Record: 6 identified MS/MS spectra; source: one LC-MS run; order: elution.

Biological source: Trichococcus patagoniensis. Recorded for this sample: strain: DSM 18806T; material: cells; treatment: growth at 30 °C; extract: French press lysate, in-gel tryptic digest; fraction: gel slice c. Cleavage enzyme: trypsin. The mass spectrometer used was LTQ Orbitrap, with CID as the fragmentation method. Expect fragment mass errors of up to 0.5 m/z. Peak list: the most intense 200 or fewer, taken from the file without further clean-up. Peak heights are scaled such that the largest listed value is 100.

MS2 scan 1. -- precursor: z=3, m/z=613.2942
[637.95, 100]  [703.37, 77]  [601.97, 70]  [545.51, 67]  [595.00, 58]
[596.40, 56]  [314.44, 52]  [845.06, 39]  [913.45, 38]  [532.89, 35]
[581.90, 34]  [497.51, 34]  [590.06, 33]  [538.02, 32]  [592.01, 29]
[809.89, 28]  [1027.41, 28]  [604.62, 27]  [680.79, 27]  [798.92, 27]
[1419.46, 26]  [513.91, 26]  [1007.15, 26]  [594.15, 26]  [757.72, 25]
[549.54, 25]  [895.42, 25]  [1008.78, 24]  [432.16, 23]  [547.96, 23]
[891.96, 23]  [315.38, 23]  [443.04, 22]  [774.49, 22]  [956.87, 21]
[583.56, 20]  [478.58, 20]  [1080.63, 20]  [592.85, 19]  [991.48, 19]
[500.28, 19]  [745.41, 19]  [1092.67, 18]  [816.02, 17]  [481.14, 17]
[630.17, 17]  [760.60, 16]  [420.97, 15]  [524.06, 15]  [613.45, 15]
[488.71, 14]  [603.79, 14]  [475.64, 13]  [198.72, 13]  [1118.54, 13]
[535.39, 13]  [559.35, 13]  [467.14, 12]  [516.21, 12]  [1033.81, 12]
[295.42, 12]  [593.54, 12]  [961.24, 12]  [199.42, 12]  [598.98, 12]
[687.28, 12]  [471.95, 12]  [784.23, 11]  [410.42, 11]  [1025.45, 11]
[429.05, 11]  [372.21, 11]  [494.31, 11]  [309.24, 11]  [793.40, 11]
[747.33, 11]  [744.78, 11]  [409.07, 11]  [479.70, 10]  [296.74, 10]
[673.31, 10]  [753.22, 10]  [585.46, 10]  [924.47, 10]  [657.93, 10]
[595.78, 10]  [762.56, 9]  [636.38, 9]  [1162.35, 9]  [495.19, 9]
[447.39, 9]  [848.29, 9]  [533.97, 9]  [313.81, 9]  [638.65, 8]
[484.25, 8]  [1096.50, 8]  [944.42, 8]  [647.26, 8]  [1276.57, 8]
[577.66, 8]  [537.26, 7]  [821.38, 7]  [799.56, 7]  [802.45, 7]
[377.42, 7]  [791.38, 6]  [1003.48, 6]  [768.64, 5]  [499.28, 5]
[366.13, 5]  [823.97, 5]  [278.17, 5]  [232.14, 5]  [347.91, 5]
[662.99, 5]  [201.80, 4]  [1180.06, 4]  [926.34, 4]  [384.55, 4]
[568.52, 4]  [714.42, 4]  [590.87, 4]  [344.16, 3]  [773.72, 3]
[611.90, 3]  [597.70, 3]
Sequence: NSIYNGDSNQSIIEAGR (0.99)
PTMs: none
Calculated monoisotopic mass: 1836.8602 Da
Share of listed intensity explained: 15%
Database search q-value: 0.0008
Protein: GMP reductase (guaC, A0A2T5IK28)
Organism: Trichococcus patagoniensis
Identified fragments:
mz,ion
232.14,y2+
432.16,y4+
494.31,y9++
538.02,y10++
545.51,y5+
581.90,b11-H2O++
595.00,y11++
647.26,b12++
680.79,y13++
745.41,y7+
747.33,b7-NH3+
762.56,y14++
768.64,b14++
1276.57,b12-NH3+

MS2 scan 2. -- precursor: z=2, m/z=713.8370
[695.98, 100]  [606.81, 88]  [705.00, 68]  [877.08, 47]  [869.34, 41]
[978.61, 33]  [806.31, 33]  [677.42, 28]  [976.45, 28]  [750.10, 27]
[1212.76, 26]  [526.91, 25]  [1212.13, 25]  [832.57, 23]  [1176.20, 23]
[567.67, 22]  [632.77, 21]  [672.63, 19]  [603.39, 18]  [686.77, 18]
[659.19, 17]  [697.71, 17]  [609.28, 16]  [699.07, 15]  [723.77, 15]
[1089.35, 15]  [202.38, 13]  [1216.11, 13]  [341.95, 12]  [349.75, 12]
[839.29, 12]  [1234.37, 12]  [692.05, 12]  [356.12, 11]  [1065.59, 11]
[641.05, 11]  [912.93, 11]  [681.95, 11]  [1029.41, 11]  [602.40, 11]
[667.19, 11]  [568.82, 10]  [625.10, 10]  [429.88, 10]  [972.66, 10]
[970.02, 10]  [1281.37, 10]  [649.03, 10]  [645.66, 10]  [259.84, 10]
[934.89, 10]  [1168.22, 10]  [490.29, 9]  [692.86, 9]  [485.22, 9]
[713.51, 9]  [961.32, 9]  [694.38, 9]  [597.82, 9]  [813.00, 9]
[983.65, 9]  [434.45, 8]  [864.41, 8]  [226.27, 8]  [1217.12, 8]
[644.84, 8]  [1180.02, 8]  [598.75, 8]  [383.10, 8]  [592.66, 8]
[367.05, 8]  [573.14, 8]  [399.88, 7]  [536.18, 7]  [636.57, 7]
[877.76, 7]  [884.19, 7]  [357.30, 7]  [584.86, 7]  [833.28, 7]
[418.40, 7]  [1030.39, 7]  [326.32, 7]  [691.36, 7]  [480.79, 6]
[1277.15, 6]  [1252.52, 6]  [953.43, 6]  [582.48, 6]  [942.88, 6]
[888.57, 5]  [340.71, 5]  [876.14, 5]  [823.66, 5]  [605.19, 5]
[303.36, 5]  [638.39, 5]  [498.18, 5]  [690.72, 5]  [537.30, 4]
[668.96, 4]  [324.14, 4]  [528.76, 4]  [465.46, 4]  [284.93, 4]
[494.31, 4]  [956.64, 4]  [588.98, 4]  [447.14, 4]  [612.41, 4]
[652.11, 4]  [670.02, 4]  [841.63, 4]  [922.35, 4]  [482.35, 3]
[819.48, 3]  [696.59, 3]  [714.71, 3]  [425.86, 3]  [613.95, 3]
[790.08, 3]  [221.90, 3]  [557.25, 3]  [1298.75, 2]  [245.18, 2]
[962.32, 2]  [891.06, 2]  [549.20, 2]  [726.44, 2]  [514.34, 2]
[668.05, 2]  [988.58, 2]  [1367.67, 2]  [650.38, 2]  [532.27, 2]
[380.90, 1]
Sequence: ITFSTAENEMQR (0.99)
PTMs: none
Calculated monoisotopic mass: 1425.6558 Da
Share of listed intensity explained: 27%
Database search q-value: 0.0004
Protein: Cytidylate kinase (cmk, A0A2T5ILL2)
Organism: Trichococcus patagoniensis
Identified fragments:
mz,ion
532.27,b5-H2O+
603.39,b6-H2O+
606.81,y10++
659.19,y5-H2O+
677.42,y5+
705.00,precursor-H2O++
806.31,y6+
864.41,b8+
877.08,y7+
961.32,y8-NH3+
962.32,y8-NH3+ isotope
976.45,b9-NH3+
978.61,y8+
1065.59,y9+
1234.37,b11-H2O+
1252.52,b11+

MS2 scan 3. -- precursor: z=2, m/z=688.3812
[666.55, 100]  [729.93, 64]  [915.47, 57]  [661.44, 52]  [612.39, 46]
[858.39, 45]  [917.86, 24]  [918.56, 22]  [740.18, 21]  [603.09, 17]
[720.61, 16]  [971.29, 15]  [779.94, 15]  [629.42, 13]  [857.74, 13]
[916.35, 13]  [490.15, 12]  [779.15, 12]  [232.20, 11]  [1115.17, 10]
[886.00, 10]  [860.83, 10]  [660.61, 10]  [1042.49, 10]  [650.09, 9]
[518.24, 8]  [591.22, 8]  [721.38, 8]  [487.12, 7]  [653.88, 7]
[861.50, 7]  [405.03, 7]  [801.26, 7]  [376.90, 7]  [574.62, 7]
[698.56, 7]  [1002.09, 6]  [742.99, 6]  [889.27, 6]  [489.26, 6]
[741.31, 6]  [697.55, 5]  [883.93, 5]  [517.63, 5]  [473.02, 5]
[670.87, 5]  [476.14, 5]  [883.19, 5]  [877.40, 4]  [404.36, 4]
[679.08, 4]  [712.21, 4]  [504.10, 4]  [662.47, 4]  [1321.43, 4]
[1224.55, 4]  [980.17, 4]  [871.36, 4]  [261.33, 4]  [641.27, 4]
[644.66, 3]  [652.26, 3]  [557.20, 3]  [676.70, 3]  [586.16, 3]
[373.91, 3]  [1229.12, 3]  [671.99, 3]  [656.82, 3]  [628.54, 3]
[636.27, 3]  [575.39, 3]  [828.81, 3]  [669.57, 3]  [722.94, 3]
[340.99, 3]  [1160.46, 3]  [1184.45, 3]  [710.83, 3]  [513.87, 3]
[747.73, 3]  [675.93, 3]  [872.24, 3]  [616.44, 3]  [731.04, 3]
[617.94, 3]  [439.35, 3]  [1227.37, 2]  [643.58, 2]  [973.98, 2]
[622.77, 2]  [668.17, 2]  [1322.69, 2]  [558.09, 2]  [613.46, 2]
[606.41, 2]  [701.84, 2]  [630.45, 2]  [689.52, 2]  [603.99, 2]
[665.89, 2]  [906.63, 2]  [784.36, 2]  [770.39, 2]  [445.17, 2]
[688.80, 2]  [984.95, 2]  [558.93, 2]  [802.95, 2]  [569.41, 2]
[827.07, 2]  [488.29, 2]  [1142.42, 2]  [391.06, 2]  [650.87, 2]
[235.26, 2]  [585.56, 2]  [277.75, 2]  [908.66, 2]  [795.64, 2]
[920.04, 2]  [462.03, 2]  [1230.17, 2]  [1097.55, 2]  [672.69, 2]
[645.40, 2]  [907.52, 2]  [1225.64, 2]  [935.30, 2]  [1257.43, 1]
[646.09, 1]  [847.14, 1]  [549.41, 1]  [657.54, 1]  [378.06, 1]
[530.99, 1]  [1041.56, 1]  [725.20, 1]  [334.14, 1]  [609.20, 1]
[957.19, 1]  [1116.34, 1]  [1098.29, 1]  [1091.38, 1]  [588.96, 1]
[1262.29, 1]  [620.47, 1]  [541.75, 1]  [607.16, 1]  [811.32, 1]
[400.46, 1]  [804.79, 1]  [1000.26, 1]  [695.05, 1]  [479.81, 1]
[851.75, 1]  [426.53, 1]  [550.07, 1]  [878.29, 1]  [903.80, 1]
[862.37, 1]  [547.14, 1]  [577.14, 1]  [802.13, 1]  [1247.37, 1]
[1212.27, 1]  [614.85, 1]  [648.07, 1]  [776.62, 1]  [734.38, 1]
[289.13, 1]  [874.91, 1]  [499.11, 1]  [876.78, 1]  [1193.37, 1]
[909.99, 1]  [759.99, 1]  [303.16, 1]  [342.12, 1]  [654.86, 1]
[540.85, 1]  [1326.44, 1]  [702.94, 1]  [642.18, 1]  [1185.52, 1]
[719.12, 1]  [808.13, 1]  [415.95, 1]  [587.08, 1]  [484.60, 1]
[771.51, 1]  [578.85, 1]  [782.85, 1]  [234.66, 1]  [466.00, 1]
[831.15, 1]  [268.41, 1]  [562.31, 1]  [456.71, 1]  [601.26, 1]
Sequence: IGYAIGNAEIINK (0.90)
PTMs: none
Calculated monoisotopic mass: 1374.7507 Da
Share of listed intensity explained: 14%
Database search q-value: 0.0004
Protein: Aminotransferase (C8U37_10782, A0A2T5ILL0)
Organism: Trichococcus patagoniensis
Identified fragments:
mz,ion
405.03,b4+
487.12,y4+
488.29,y4+ isotope
490.15,a5+
518.24,b5+
557.20,b6-H2O+
603.09,y11++
801.26,y7+
802.13,y7+ isotope
858.39,y8+
871.36,b9-H2O+
889.27,b9+
971.29,y9+
1042.49,y10+

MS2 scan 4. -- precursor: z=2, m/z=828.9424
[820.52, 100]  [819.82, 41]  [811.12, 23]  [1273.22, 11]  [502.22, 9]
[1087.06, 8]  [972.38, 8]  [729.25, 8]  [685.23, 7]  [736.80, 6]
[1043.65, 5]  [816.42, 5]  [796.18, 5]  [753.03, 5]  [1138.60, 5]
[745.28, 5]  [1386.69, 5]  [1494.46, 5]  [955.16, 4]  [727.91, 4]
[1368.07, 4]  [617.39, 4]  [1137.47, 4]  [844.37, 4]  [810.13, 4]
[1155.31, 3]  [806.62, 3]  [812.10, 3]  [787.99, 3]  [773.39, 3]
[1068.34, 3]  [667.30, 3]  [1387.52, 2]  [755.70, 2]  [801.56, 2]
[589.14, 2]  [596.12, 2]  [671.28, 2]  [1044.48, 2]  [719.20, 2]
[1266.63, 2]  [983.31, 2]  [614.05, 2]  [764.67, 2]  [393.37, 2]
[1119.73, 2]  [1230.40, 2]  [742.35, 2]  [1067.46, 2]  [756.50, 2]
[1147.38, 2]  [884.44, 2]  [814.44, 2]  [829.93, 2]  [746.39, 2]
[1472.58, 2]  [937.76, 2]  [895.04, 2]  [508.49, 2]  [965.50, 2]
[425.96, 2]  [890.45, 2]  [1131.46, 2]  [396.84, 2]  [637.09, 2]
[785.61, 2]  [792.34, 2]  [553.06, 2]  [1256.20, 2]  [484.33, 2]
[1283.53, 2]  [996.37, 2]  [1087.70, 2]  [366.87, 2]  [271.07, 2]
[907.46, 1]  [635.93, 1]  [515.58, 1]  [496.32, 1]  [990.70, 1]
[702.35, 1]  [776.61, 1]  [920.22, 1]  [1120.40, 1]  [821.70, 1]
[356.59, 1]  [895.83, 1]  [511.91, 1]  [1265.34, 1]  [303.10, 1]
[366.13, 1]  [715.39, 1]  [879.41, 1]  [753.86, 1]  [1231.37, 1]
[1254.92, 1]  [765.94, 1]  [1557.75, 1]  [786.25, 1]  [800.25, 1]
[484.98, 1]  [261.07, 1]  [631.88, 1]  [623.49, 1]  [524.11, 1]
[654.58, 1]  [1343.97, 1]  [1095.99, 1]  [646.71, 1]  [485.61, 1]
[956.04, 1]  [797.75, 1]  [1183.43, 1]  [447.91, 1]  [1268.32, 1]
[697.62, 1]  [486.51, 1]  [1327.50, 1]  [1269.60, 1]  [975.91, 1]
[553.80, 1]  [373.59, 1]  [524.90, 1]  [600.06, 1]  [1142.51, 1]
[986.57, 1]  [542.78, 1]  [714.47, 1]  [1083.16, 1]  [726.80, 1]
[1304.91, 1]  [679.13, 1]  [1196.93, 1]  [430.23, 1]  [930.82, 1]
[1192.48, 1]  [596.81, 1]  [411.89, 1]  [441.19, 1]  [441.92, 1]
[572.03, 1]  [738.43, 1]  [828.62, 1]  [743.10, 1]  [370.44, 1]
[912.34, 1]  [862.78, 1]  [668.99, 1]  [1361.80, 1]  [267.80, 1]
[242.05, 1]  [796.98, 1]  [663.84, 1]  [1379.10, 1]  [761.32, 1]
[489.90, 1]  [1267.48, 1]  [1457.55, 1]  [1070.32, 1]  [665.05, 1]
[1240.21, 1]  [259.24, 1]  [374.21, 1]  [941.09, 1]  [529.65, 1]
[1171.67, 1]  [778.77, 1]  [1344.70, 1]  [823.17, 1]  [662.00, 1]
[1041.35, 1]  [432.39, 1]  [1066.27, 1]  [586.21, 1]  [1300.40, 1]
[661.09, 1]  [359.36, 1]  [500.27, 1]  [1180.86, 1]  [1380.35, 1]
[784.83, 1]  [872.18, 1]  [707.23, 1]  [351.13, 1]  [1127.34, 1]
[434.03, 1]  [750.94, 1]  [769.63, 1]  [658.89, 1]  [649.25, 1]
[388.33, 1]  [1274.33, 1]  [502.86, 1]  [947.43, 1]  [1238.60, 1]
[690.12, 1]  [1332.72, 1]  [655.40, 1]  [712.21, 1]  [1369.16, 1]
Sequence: QAALWDQVKDQLNK (0.99)
PTMs: none
Calculated monoisotopic mass: 1655.8631 Da
Share of listed intensity explained: 22%
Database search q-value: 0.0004
Protein: Phosphate ABC transporter ATP-binding protein (PhoT family) (C8U37_106145, A0A2T5IMF4)
Organism: Trichococcus patagoniensis
Identified fragments:
mz,ion
502.22,y4+
667.30,b6-H2O+
685.23,b6+
729.25,y12++
745.28,y6+
746.39,y6+ isotope
796.18,b7-NH3+
796.98,b7-NH3+ isotope
819.82,precursor-H2O++
844.37,y7+
884.44,a8+
972.38,y8+
1137.47,b10-H2O+
1138.60,b10-NH3+
1266.63,b11-NH3+
1267.48,b11-NH3+ isotope
1386.69,y11+
1387.52,y11+ isotope

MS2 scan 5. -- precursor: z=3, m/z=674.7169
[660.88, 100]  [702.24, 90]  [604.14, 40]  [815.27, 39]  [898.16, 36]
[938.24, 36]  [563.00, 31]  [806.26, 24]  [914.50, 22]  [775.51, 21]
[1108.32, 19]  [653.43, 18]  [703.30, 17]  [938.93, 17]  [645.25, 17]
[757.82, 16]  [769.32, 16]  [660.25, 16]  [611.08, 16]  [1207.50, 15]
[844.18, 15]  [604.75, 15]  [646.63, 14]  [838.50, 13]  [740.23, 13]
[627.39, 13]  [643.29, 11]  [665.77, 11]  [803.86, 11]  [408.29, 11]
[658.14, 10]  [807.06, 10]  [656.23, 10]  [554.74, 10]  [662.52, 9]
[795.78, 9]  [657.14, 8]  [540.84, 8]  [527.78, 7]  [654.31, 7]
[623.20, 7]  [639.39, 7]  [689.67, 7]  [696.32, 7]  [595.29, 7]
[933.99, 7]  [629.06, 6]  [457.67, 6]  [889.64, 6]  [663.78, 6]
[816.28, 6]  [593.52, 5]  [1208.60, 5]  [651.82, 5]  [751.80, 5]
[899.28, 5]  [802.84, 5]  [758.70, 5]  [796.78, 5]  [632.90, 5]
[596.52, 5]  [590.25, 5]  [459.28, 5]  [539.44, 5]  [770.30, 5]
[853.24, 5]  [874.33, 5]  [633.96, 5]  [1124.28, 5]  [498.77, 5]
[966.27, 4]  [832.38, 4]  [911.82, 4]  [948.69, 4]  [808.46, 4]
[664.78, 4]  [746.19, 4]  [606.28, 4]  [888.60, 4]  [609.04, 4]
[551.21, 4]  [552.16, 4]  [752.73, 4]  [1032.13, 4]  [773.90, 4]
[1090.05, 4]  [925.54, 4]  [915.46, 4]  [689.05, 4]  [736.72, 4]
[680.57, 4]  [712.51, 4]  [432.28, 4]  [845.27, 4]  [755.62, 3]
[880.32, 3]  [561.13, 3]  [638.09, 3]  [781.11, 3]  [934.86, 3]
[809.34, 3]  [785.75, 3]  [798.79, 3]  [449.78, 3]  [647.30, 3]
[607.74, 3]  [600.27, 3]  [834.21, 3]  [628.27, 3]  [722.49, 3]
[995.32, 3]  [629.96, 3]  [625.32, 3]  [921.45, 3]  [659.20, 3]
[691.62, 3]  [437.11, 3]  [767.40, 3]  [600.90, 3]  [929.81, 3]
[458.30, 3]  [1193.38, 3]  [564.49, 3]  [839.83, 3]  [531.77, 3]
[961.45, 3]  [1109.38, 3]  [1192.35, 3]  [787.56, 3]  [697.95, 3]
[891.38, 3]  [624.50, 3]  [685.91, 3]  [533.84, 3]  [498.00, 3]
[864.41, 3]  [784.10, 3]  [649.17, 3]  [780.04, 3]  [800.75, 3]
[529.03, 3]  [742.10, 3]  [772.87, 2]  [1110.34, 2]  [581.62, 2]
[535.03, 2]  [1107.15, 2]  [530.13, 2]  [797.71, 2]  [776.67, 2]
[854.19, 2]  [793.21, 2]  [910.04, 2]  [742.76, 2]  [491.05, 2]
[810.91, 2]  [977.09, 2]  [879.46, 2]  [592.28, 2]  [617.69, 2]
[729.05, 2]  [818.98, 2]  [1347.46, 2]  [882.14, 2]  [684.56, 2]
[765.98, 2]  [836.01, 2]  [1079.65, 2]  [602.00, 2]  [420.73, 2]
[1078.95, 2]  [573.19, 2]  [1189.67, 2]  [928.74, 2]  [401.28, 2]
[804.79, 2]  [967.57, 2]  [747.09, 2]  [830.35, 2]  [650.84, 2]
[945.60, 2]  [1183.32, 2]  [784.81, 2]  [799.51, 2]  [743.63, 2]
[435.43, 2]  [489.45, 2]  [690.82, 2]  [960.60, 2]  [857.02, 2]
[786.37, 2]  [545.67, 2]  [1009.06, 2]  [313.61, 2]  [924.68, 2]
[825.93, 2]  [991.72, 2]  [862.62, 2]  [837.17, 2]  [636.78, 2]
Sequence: LKAEDLVEPIVIGNVDAVK (0.90)
PTMs: none
Calculated monoisotopic mass: 2021.1409 Da
Share of listed intensity explained: 39%
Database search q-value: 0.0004
Protein: Phosphate acetyltransferase (C8U37_12332, A0A2T5IBR3)
Organism: Trichococcus patagoniensis
Identified fragments:
mz,ion
408.29,y8++
554.74,b10++
563.00,y11++
604.14,b11++
627.39,y12++
645.25,y6+
660.88,b12++
702.24,y7+
703.30,y7+ isotope
769.32,b7+
770.30,b7+ isotope
795.78,b15++
815.27,y8+
816.28,y8+ isotope
898.16,b8+
899.28,b8+ isotope
914.50,y9+
915.46,y9+ isotope
938.24,b18++
1207.50,b11+
1208.60,b11+ isotope

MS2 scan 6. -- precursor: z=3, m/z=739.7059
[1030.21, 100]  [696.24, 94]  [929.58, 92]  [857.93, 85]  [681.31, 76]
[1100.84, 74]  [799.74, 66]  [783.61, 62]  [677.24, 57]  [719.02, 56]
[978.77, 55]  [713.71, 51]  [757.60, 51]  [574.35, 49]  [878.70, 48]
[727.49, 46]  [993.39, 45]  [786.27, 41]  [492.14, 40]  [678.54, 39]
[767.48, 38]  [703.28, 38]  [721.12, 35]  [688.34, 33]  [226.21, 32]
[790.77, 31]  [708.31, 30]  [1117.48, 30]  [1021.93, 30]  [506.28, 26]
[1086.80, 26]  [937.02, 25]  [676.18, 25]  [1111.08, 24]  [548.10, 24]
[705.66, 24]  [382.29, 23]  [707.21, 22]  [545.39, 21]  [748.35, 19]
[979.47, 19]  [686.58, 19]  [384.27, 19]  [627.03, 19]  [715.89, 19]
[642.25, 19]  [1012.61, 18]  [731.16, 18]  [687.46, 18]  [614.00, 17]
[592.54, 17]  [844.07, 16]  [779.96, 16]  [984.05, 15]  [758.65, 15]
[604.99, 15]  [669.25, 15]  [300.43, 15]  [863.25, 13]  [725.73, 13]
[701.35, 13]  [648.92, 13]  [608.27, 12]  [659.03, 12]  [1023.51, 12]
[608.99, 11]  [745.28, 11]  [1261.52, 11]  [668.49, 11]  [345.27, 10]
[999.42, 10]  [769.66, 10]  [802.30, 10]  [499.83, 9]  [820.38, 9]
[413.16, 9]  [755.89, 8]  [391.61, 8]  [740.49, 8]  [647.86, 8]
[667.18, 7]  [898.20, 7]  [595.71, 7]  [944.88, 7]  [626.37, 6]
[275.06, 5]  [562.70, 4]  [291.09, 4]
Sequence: NIHTGEILSVGEEAFQM[Oxidation]LGR (0.90)
PTMs: oxidation on M17
Calculated monoisotopic mass: 2216.0896 Da
Share of listed intensity explained: 19%
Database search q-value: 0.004
Protein: Cell shape-determining protein MreB (mreB, A0A2T5IR81)
Organism: Trichococcus patagoniensis
Identified fragments:
mz,ion
345.27,y3+
384.27,y6++
492.14,y4+
506.28,b5-NH3+
627.03,y11++
748.35,b7-NH3+
767.48,y6+
783.61,y14++
799.74,b15++
820.38,y7-H2O+
878.70,b8+
937.02,b17++
993.39,b18++
1021.93,b19++